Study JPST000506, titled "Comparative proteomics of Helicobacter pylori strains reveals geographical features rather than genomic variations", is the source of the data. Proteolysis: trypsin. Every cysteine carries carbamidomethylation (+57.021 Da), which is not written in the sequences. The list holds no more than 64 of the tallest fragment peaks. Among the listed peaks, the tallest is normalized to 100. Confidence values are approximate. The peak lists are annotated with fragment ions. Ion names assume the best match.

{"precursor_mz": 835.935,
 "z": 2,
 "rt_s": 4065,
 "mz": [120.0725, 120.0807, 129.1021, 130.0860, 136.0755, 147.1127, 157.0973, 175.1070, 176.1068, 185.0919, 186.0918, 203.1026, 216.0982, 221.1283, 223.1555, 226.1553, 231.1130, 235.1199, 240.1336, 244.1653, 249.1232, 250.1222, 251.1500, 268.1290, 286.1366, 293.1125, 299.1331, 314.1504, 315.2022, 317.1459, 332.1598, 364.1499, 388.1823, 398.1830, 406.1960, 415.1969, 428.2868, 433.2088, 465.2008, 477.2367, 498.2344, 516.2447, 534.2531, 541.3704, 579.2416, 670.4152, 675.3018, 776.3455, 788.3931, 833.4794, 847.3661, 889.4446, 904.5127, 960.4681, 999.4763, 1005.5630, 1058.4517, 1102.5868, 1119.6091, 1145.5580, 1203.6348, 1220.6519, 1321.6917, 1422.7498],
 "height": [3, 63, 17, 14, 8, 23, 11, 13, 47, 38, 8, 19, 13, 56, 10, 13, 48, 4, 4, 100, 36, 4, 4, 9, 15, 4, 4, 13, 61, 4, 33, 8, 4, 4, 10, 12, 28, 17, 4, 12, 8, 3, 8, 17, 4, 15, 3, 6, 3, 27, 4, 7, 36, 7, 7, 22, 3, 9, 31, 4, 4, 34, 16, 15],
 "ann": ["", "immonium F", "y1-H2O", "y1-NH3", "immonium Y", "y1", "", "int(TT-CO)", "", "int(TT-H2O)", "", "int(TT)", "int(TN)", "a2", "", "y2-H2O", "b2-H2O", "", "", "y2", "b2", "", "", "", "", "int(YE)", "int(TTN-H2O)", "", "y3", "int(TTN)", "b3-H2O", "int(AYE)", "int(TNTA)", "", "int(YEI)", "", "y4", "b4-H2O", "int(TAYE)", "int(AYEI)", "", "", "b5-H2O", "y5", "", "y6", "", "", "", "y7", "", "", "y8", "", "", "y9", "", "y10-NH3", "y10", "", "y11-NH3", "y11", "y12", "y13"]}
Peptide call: FTTTTNTAYEIIAPK
Probability: 0.99
Alternatives: n/a
Mods: none; Backbone bonds with an ion: 13 of 14; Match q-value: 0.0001; Source protein: tRNA hydroxylation protein P (trhP, P56113); Location: 343-357; Organism: Helicobacter pylori; Neutral mass: 1669.855 Da